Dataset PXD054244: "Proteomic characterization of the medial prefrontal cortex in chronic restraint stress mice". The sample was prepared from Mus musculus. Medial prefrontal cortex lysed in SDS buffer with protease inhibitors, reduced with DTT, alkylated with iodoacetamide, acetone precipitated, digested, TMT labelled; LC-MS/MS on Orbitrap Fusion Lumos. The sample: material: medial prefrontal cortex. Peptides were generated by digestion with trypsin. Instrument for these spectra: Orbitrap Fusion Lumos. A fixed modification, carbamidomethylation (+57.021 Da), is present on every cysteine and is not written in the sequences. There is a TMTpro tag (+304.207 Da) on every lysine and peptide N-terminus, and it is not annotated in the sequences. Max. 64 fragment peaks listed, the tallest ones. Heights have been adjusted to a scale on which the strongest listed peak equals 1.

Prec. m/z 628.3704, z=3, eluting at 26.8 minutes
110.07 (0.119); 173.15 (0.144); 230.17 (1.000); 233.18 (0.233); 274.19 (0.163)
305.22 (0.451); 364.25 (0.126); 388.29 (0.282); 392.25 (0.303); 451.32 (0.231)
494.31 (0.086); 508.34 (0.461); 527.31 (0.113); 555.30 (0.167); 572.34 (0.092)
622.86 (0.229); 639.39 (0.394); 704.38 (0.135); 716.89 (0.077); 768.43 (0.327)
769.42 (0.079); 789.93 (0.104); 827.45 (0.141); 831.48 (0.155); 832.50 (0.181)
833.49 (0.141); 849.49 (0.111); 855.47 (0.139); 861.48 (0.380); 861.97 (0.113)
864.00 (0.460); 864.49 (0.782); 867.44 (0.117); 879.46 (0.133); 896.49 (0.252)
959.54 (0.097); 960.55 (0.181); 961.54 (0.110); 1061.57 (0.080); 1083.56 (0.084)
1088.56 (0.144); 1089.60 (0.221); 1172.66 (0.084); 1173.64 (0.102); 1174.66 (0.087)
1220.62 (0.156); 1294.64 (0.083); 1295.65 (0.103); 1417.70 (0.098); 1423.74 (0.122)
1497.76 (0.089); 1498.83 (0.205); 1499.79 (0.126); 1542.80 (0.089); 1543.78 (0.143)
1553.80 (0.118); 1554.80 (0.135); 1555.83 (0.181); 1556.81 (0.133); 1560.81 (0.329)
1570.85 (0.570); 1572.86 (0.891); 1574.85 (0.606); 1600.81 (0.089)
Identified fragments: 451.32 (y1), 508.34 (y2), 639.39 (y3), 768.43 (y4), 896.49 (y5), 392.25 (b1), 555.30 (b2), 494.31 (b3(2+)), 622.86 (b5(2+)), 716.89 (b7(2+)), 879.46 (y5-NH3), 364.25 (a1), 305.22 (tag ion)
Rank 1: SYKQEMGK
Certainty: secure
Mods: only the fixed ones | Formula: C65[13C]21H142N14[15N]6O23S | Theoretical neutral mass: 1882.0804 Da | Error: +4.8 ppm | Bond coverage: 7 of 7 | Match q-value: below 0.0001